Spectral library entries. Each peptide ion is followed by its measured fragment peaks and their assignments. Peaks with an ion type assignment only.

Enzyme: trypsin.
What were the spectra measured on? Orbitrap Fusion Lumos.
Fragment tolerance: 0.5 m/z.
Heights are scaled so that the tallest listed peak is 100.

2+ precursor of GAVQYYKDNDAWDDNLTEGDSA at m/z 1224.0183
228.3 63.3 b3
292.3 28.0 y3
331.3 30.6 y4-H2O
478.3 35.8 y5
519.4 45.8 b5
561.3 37.4 y6-H2O
579.4 65.3 y6
682.5 57.1 b6
925.6 62.5 b8
1039.6 53.3 b9
1137.6 29.0 b10-NH3
1154.6 100.0 b10
1394.7 31.7 b12-NH3
1411.7 78.1 b12
1526.7 77.1 b13
1623.7 29.9 b14-H2O
1641.7 64.4 b14
1755.8 62.8 b15
1868.9 49.3 b16
Match probability: 99%

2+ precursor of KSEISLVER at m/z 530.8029
175.2 3.5 y1
216.2 2.3 b2
328.2 2.0 b3-NH3
345.3 2.6 b3
403.3 2.6 y3
430.3 3.2 a4
458.2 4.7 b4
516.4 5.1 y4
522.2 32.0 parent-H2O^2
603.4 25.5 y5
716.5 19.3 y6
740.6 2.3 b7-NH3
757.5 2.2 b7
827.6 2.2 y7-H2O
845.5 34.4 y7
886.6 2.3 b8
914.5 11.8 y8-H2O
932.6 100.0 y8
Match probability: 85%
Could also be: KSEISIVER | 15%

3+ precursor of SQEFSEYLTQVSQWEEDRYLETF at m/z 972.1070
216.2 32.2 b2
267.2 39.6 y2
345.2 27.6 b3
828.4 27.5 y6
853.4 26.8 b7-H2O
871.5 32.2 b7
943.5 32.6 y7
984.5 26.5 b8
1054.6 26.0 y8-H2O
1067.6 28.3 b9-H2O
1072.6 43.2 y8
1183.6 33.1 y9-H2O
1195.6 28.4 b10-H2O
1201.5 100.0 y9
1213.6 23.8 b10
1294.7 23.9 b11-H2O
1369.7 26.3 y10-H2O
1387.7 79.7 y10
1515.7 24.6 y11
1602.7 85.8 y12
1701.8 30.0 y13
Match probability: 99%

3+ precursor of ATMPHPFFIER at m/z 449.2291
173.2 3.3 b2
175.2 2.4 y1
404.8 7.6 y6^2
417.4 2.3 y3
464.5 15.1 y7-H2O^2
473.5 19.3 y7^2
522.1 14.4 y8^2 or b9^2
564.4 7.0 y4
587.5 3.7 y9^2
638.0 3.6 y10^2
711.4 8.7 y5
808.5 100.0 y6
945.5 10.0 y7
1042.6 11.1 y8 or b9
Match probability: 99%

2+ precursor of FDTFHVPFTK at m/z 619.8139
235.2 7.3 a2
248.2 17.7 y2
263.1 14.7 b2
346.1 11.7 b3-H2O
395.3 4.8 y3
438.4 13.7 y7^2
474.4 7.3 y4-H2O
479.9 5.3 y8-H2O^2
483.2 4.6 a4
489.0 38.9 y8^2
492.3 100.0 y4
546.5 27.9 y9^2
573.4 6.4 y5-H2O
591.4 35.7 y5
611.0 21.1 parent-H2O^2
630.2 6.3 b5-H2O
648.3 39.1 b5
719.4 18.4 a6
728.4 43.7 y6
747.4 60.4 b6
844.4 5.2 b7
875.5 23.7 y7
976.6 22.0 y8
991.5 16.3 b8
1074.6 8.4 y9-NH3 or b9-H2O
1091.6 19.4 y9
Match probability: 99%

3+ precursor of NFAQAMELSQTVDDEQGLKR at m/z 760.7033
175.1 14.6 y1
234.1 39.4 a2
262.1 26.7 b2
333.3 29.2 b3
636.1 11.6 y11-H2O^2
688.5 28.8 y12^2
730.5 27.3 y6
745.1 27.9 y13^2
809.6 37.5 y14^2
845.5 28.1 y7
875.2 42.5 y15^2
910.7 87.2 y16^2
960.5 51.9 y8
965.8 36.2 y17-H2O^2
974.7 43.9 y17^2
980.4 10.6 b18-H2O^2
1010.3 100.0 y18^2
1059.6 42.6 y9
1160.7 69.6 y10
1271.7 13.6 y11-NH3
1288.8 26.1 y11
1358.7 10.7 y12-NH3
1375.8 77.2 y12
1488.8 29.0 y13
1617.9 21.8 y14
Match probability: 99%